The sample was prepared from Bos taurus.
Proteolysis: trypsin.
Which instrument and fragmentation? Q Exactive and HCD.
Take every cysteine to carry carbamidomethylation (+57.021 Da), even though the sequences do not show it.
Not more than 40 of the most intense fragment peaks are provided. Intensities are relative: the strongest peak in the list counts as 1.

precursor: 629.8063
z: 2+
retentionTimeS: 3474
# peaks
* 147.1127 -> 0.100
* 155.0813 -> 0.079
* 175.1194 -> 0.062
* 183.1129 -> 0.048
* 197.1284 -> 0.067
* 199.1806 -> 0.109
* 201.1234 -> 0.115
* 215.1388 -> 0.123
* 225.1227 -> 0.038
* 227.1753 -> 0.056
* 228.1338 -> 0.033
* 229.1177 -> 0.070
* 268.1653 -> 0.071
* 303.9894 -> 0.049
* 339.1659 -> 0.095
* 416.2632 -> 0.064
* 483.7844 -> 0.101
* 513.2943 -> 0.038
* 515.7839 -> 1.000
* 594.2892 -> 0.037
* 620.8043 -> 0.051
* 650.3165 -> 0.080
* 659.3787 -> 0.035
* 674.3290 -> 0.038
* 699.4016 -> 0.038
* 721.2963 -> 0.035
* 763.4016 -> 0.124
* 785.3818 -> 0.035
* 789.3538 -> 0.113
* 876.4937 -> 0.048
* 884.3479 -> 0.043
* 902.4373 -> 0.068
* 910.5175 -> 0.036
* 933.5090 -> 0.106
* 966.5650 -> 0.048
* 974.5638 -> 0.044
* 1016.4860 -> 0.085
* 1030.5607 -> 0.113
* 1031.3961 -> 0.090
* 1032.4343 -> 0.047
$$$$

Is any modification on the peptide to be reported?
No, none.

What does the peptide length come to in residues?
Number of residues: 10.

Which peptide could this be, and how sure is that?
ELNLDQFHDK, 99%

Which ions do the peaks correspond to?
a2 215.1388; y6 789.3538; y1 147.1127; b3-H2O 339.1659; y8 1016.4860; y7 902.4373; prec-H2O++ 620.8043; b2-H2O 225.1227; y5 674.3290

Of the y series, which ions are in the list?
y1, y5, y6, y7 and y8.

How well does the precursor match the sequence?
m/z calculated: 629.8068. Resulting error: -0.7 ppm.

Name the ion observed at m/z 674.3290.
The m/z 674.3290 peak is y5, meaning the last 5 residues (QFHDK), charge 1+.

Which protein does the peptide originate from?
Calnexin (CANX, A7Z066), residues 174 to 183.